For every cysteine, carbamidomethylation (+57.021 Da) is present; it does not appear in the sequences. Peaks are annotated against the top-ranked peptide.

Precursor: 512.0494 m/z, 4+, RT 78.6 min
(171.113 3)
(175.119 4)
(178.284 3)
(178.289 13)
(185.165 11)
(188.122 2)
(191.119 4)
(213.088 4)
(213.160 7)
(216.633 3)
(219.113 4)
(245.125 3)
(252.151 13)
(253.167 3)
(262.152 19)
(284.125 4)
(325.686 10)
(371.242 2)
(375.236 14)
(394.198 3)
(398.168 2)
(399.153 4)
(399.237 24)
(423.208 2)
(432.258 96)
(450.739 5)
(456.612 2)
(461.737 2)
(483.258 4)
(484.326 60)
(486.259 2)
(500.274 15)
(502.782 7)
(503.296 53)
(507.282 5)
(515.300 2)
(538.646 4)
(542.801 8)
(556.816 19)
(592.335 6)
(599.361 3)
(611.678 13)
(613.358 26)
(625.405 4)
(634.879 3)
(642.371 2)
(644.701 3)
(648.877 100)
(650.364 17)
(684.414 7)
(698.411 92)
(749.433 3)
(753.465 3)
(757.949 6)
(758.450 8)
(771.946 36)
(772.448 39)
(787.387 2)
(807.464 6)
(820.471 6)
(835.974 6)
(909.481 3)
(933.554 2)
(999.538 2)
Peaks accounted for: 175.119 y1 +R, 262.152 y2 +S, 375.236 y3 +I, 188.122 y3++, 432.258 y4 +G, 216.633 y4++, 503.296 y5 +A, 252.151 y5++, 650.364 y6 +F, 325.686 y6++, 749.433 y7 +V, 820.471 y8 +A, 933.554 y9 +L, 611.678 y17+++, 644.701 y18+++ +V, 213.160 b2 +LV, 999.538 b9, 500.274 b9++, 556.816 b10++ +L, 613.358 b11++ +L, 648.877 b12++ +A, 698.411 b13++ +V, 771.946 b14++ +F, 807.464 b15++ +A, 538.646 b15+++, 835.974 b16++ +G, 245.125 y2-NH3, 185.165 a2, 171.113 int(LG), 191.119 int(FA-CO), 219.113 int(FA), 772.448 b14++ iso1
Ranked matches:
1) LVLGNHDLHLLAVFAGISR (almost certain)
Calculated monoisotopic mass: 2044.1582 Da
Mass error: +5.0 ppm
Matched intensity: 75%
Protein match: Bis(5'-nucleosyl)-tetraphosphatase, symmetrical (apaH, Q8XA15)
Neutral mass: 2044.168 Da
Residues the ladder does not order: L3-H9

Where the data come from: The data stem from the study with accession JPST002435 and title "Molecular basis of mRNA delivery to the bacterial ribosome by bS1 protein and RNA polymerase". Derived from Escherichia coli. Sample conditions: fraction: peptide SEC fraction 8. The peptides result from digestion with trypsin. Spectra were acquired by HCD fragmentation; the instrument was Orbitrap Fusion Lumos.